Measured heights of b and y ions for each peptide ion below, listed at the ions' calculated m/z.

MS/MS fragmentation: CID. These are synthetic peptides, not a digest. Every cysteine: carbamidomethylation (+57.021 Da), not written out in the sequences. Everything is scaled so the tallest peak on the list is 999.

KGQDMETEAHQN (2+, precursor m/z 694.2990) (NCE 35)
m/z=261.119 | h=51 | ann=y(2)
m/z=314.182 | h=25 | ann=b(3)
m/z=350.156 | h=25 | ann=y(6)^2+
m/z=395.674 | h=25 | ann=b(7)^2+
m/z=398.178 | h=76 | ann=y(3)
m/z=414.678 | h=25 | ann=y(7)^2+
m/z=429.209 | h=63 | ann=b(4)
m/z=460.195 | h=25 | ann=b(8)^2+
m/z=469.215 | h=101 | ann=y(4)
m/z=480.198 | h=25 | ann=y(8)^2+
m/z=495.713 | h=25 | ann=b(9)^2+
m/z=560.250 | h=89 | ann=b(5)
m/z=564.243 | h=202 | ann=b(10)^2+
m/z=598.258 | h=76 | ann=y(5)
m/z=601.741 | h=164 | ann=y(10)^2+
m/z=628.272 | h=999 | ann=b(11)^2+
m/z=630.251 | h=114 | ann=y(11)^2+
m/z=790.340 | h=38 | ann=b(7)
m/z=828.348 | h=63 | ann=y(7)
m/z=919.383 | h=240 | ann=b(8)
m/z=959.389 | h=126 | ann=y(8)
m/z=990.420 | h=215 | ann=b(9)
m/z=1074.416 | h=51 | ann=y(9)
m/z=1127.479 | h=228 | ann=b(10)
m/z=1202.474 | h=13 | ann=y(10)
m/z=1255.537 | h=38 | ann=b(11)
m/z=1259.496 | h=76 | ann=y(11)

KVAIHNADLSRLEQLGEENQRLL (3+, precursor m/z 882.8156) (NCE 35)
m/z=299.208 | h=10 | ann=b(3)
m/z=322.198 | h=20 | ann=y(5)^2+
m/z=401.287 | h=30 | ann=y(3)
m/z=412.292 | h=40 | ann=b(4)
m/z=525.291 | h=10 | ann=b(10)^2+
m/z=529.346 | h=20 | ann=y(4)
m/z=549.351 | h=90 | ann=b(5)
m/z=600.323 | h=20 | ann=y(10)^2+
m/z=603.341 | h=20 | ann=b(11)^2+
m/z=643.389 | h=60 | ann=y(5)
m/z=659.883 | h=40 | ann=b(12)^2+
m/z=663.394 | h=40 | ann=b(6)
m/z=664.844 | h=20 | ann=y(11)^2+
m/z=721.386 | h=20 | ann=y(12)^2+
m/z=724.404 | h=130 | ann=b(13)^2+
m/z=734.431 | h=40 | ann=b(7)
m/z=772.431 | h=70 | ann=y(6)
m/z=788.434 | h=90 | ann=b(14)^2+
m/z=842.952 | h=50 | ann=y(14)^2+
m/z=844.976 | h=130 | ann=b(15)^2+
m/z=849.458 | h=180 | ann=b(8)
m/z=873.487 | h=190 | ann=b(16)^2+
m/z=899.495 | h=539 | ann=y(15)^2+
m/z=901.474 | h=20 | ann=y(7)
m/z=938.008 | h=80 | ann=b(17)^2+
m/z=957.008 | h=120 | ann=y(16)^2+
m/z=958.495 | h=180 | ann=y(8)
m/z=962.542 | h=10 | ann=b(9)
m/z=992.527 | h=310 | ann=y(17)^2+
m/z=1002.529 | h=30 | ann=b(18)^2+
m/z=1049.574 | h=659 | ann=b(10)
m/z=1059.551 | h=30 | ann=b(19)^2+
m/z=1071.579 | h=70 | ann=y(9)
m/z=1118.078 | h=999 | ann=y(19)^2+
m/z=1123.580 | h=20 | ann=b(20)^2+
m/z=1174.620 | h=250 | ann=y(20)^2+
m/z=1199.638 | h=40 | ann=y(10)
m/z=1201.630 | h=60 | ann=b(21)^2+
m/z=1210.138 | h=480 | ann=y(21)^2+
m/z=1258.172 | h=30 | ann=b(22)^2+
m/z=1259.672 | h=110 | ann=y(22)^2+
m/z=1441.765 | h=20 | ann=y(12)

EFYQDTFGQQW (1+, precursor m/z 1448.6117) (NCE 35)
m/z=461.214 | h=30 | ann=y(3)
m/z=518.236 | h=20 | ann=y(4)
m/z=568.240 | h=20 | ann=b(4)
m/z=665.304 | h=180 | ann=y(5)
m/z=683.267 | h=30 | ann=b(5)
m/z=766.352 | h=400 | ann=y(6)
m/z=784.315 | h=100 | ann=b(6)
m/z=881.379 | h=110 | ann=y(7)
m/z=931.383 | h=300 | ann=b(7)
m/z=988.405 | h=120 | ann=b(8)
m/z=1009.437 | h=120 | ann=y(8)
m/z=1116.463 | h=579 | ann=b(9)
m/z=1172.501 | h=230 | ann=y(9)
m/z=1244.522 | h=999 | ann=b(10)

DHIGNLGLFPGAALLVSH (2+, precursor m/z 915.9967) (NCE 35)
m/z=342.177 | h=40 | ann=y(3)
m/z=366.177 | h=120 | ann=b(3)
m/z=423.199 | h=30 | ann=b(4)
m/z=455.261 | h=60 | ann=y(4)
m/z=537.242 | h=90 | ann=b(5)
m/z=568.345 | h=50 | ann=y(5)
m/z=632.328 | h=120 | ann=b(13)^2+
m/z=639.382 | h=60 | ann=y(6)
m/z=650.326 | h=360 | ann=b(6)
m/z=688.870 | h=120 | ann=b(14)^2+
m/z=707.347 | h=130 | ann=b(7)
m/z=710.420 | h=30 | ann=y(7)
m/z=745.412 | h=40 | ann=b(15)^2+
m/z=767.441 | h=50 | ann=y(8)
m/z=789.954 | h=90 | ann=y(16)^2+
m/z=794.946 | h=50 | ann=b(16)^2+
m/z=820.431 | h=410 | ann=b(8)
m/z=838.462 | h=30 | ann=b(17)^2+
m/z=858.483 | h=220 | ann=y(17)^2+
m/z=864.494 | h=999 | ann=y(9)
m/z=967.500 | h=739 | ann=b(9)
m/z=1011.562 | h=539 | ann=y(10)
m/z=1064.552 | h=20 | ann=b(10)
m/z=1121.574 | h=20 | ann=b(11)
m/z=1124.646 | h=130 | ann=y(11)
m/z=1181.668 | h=619 | ann=y(12)
m/z=1192.611 | h=60 | ann=b(12)
m/z=1263.648 | h=70 | ann=b(13)
m/z=1294.752 | h=130 | ann=y(13)
m/z=1376.732 | h=90 | ann=b(14)
m/z=1408.795 | h=60 | ann=y(14)
m/z=1465.816 | h=270 | ann=y(15)
m/z=1489.816 | h=110 | ann=b(15)
m/z=1578.900 | h=100 | ann=y(16)
m/z=1588.885 | h=220 | ann=b(16)
m/z=1675.917 | h=100 | ann=b(17)

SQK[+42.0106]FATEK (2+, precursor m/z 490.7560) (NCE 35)
m/z=147.113 | h=20 | ann=y(1)
m/z=216.098 | h=270 | ann=b(2)
m/z=276.155 | h=40 | ann=y(2)
m/z=377.203 | h=180 | ann=y(3)
m/z=383.211 | h=30 | ann=y(6)^2+
m/z=386.203 | h=320 | ann=b(3)
m/z=447.240 | h=70 | ann=y(7)^2+
m/z=448.240 | h=170 | ann=y(4)
m/z=533.272 | h=60 | ann=b(4)
m/z=595.309 | h=599 | ann=y(5)
m/z=604.309 | h=80 | ann=b(5)
m/z=705.357 | h=20 | ann=b(6)
m/z=765.414 | h=999 | ann=y(6)
m/z=834.399 | h=40 | ann=b(7)

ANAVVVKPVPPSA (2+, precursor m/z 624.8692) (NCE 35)
m/z=186.087 | h=30 | ann=b(2)
m/z=257.124 | h=120 | ann=b(3)
m/z=274.140 | h=70 | ann=y(3)
m/z=356.193 | h=150 | ann=b(4)
m/z=371.193 | h=869 | ann=y(4)
m/z=439.777 | h=20 | ann=b(9)^2+
m/z=455.261 | h=210 | ann=b(5)
m/z=470.261 | h=20 | ann=y(5)
m/z=488.303 | h=30 | ann=b(10)^2+
m/z=496.811 | h=20 | ann=y(10)^2+
m/z=532.329 | h=50 | ann=y(11)^2+
m/z=536.829 | h=50 | ann=b(11)^2+
m/z=554.330 | h=240 | ann=b(6)
m/z=567.314 | h=110 | ann=y(6)
m/z=580.345 | h=300 | ann=b(12)^2+
m/z=589.351 | h=60 | ann=y(12)^2+
m/z=682.425 | h=50 | ann=b(7)
m/z=695.409 | h=290 | ann=y(7)
m/z=779.477 | h=90 | ann=b(8)
m/z=794.477 | h=390 | ann=y(8)
m/z=878.546 | h=999 | ann=b(9)
m/z=893.545 | h=490 | ann=y(9)
m/z=975.599 | h=80 | ann=b(10)
m/z=992.614 | h=140 | ann=y(10)
m/z=1063.651 | h=40 | ann=y(11)

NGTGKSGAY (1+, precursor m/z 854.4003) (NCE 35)
m/z=273.119 | h=30 | ann=b(3)
m/z=458.236 | h=150 | ann=b(5)
m/z=525.267 | h=60 | ann=y(5)
m/z=545.268 | h=340 | ann=b(6)
m/z=582.288 | h=190 | ann=y(6)
m/z=602.289 | h=130 | ann=b(7)
m/z=673.326 | h=999 | ann=b(8)
m/z=683.336 | h=240 | ann=y(7)
m/z=740.357 | h=290 | ann=y(8)

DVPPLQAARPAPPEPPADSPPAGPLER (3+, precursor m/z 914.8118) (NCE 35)
m/z=652.336 | h=874 | ann=y(13)^2+
m/z=720.386 | h=250 | ann=b(14)^2+
m/z=813.910 | h=999 | ann=y(16)^2+
m/z=836.462 | h=125 | ann=y(8)
m/z=897.955 | h=500 | ann=y(18)^2+
m/z=923.495 | h=250 | ann=y(9)
m/z=948.526 | h=375 | ann=b(9)
m/z=953.987 | h=125 | ann=b(19)^2+
m/z=976.005 | h=250 | ann=y(19)^2+
m/z=1011.524 | h=125 | ann=y(20)^2+
m/z=1047.042 | h=250 | ann=y(21)^2+
m/z=1116.616 | h=375 | ann=b(11)
m/z=1216.140 | h=375 | ann=y(24)^2+
m/z=1264.666 | h=375 | ann=y(25)^2+
m/z=1303.664 | h=250 | ann=y(13)
m/z=1439.764 | h=375 | ann=b(14)

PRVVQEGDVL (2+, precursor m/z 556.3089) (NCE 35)
m/z=231.170 | h=70 | ann=y(2)
m/z=254.161 | h=30 | ann=b(2)
m/z=353.230 | h=10 | ann=b(3)
m/z=355.203 | h=40 | ann=b(6)^2+
m/z=383.714 | h=10 | ann=b(7)^2+
m/z=403.219 | h=10 | ann=y(4)
m/z=441.227 | h=849 | ann=b(8)^2+
m/z=452.298 | h=110 | ann=b(4)
m/z=490.762 | h=999 | ann=b(9)^2+
m/z=532.261 | h=50 | ann=y(5)
m/z=580.357 | h=130 | ann=b(5)
m/z=660.320 | h=60 | ann=y(6)
m/z=709.399 | h=90 | ann=b(6)
m/z=766.421 | h=30 | ann=b(7)
m/z=858.457 | h=10 | ann=y(8)
m/z=881.448 | h=360 | ann=b(8)
m/z=980.516 | h=110 | ann=b(9)